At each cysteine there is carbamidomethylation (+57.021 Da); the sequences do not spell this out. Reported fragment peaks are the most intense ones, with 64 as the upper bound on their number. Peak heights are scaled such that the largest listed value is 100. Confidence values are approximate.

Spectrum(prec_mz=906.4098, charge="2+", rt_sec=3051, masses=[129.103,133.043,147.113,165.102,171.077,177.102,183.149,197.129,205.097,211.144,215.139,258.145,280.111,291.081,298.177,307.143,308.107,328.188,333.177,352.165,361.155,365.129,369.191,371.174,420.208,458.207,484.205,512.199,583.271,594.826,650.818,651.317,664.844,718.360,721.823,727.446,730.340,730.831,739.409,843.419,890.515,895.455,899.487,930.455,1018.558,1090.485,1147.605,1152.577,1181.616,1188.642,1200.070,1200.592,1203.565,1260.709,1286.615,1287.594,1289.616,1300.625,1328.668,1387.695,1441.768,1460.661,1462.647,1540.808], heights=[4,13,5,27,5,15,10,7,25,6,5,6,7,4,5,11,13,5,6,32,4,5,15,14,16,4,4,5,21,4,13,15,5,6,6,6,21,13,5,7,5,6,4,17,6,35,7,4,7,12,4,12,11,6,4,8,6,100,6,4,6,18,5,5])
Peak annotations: 129.103 [y1-18], 133.043 [imm(C(cam))], 147.113 [y1], 177.102 [a2], 183.149 [int. PI-28], 205.097 [b2], 211.144 [int. PI], 258.145 [y2-18], 280.111 [int. FC-28], 308.107 [int. FC], 333.177 [y3], 352.165 [b3], 361.155 [int. ICS], 371.174 [int. CPI], 420.208 [y4], 458.207 [int. PICS], 512.199 [b4], 583.271 [y5], 650.818 [y11(2+)], 651.317 [y11(2+)+i], 718.360 [int. PICSLF], 721.823 [y12-18(2+)], 730.340 [y6], 730.831 [y12(2+)], 843.419 [y7], 930.455 [y8], 1090.485 [y9], 1203.565 [y10], 1300.625 [y11], 1460.661 [y12]
Sequence: GFFCPICSLFYSGEK
ID confidence: secure
Modifications: only the fixed ones
Formula: C84H118N18O23S2
Monoisotopic mass: 1810.8059 Da
Precursor error: -0.5 ppm
Bond coverage: 12 of 14
Source protein: Zinc finger protein 638 (ZNF638, Q14966)
Location: 1927-1941
Taxon: Homo sapiens

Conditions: Sample species: Homo sapiens. Conditions of this sample: run type: fraction series; strain: Hep3B; material: cells; health: hepatocellular carcinoma; method: Q Exactive, data-dependent LC-MS/MS; fraction: fraction 20. Ion dissociation was performed by HCD.